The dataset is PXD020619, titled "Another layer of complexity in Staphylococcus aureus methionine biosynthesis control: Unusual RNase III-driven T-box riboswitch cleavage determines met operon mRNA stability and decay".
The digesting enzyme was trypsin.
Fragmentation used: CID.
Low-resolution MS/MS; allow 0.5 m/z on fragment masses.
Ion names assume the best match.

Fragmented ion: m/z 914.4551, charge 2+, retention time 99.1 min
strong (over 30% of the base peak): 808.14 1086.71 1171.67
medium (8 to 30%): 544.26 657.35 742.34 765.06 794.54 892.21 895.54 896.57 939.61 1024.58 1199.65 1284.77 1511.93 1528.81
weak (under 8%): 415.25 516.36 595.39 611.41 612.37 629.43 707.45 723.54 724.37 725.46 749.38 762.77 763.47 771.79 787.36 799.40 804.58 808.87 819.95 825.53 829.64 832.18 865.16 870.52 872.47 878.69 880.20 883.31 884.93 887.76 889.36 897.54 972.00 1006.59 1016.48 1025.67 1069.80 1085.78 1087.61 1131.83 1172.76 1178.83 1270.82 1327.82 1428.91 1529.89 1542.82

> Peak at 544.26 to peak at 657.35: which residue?
Spacing 113.09 -> leucine or isoleucine (L/I), residue mass 113.08.

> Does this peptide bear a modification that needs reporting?
Yes. Reportable: carbamidomethylation on the N-terminus.

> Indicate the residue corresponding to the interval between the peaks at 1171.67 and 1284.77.
gap=113.10; residue=leucine or isoleucine (L/I); residue mass=113.08

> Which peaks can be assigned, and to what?
595.39 y5; 723.54 y6; 794.54 y7; 895.54 y8; 1024.58 y9; 1171.67 y10; 1284.77 y11; 707.45 y12(2+); 1528.81 y13; 765.06 y13(2+); 829.64 y14(2+); 544.26 b4; 657.35 b5; 804.58 b6; 1016.48 b8-18; 516.36 a4; 629.43 a5; 1511.93 b12 or y13-17; 1025.67 y9 13C; 1172.76 y10 13C; 1529.89 y13 13C

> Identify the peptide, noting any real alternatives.
[+57.0215]-IEDELFETAKYDGIK, probability 90%